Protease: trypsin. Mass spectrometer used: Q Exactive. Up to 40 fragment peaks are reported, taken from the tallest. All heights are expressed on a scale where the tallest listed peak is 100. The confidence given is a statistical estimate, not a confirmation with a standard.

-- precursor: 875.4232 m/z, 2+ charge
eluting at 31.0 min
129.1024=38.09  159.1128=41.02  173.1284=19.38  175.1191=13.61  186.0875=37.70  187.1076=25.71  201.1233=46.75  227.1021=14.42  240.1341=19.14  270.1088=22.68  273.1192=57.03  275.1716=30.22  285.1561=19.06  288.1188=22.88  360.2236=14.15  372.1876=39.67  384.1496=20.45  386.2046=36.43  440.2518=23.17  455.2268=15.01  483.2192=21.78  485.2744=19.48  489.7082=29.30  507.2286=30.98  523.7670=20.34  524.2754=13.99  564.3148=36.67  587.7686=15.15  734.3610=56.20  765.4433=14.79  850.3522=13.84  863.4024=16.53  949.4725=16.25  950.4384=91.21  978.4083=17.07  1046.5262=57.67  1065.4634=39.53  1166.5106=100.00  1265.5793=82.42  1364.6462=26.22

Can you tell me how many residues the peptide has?
It has 18 residues.

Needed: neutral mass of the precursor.
Taking the proton mass 1.00728 off the m/z and then multiplying by 2 gives 1748.832 Da.

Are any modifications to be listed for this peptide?
No modifications to list.

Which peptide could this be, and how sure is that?
LSGQVVTDSEGGIGSMGR 99%

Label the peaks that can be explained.
175.1191 y1, 734.3610 y8, 863.4024 y9, 950.4384 y10, 1065.4634 y11, 1166.5106 y12, 1265.5793 y13, 1364.6462 y14, 201.1233 b2, 386.2046 b4, 485.2744 b5, 240.1341 b3-H2O, 173.1284 a2, 186.0875 int(GQ), 273.1192 int(SGQ), 285.1561 int(GQV), 372.1876 int(SGQV)

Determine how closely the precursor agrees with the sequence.
Calculated m/z: 875.4254; error: -2.6 ppm.

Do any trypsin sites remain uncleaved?
Zero missed sites.

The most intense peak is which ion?
Ion y12 is the peak at m/z 1166.5106: the last 12 residues (TDSEGGIGSMGR), charge 1+.

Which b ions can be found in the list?
b2, b4 and b5.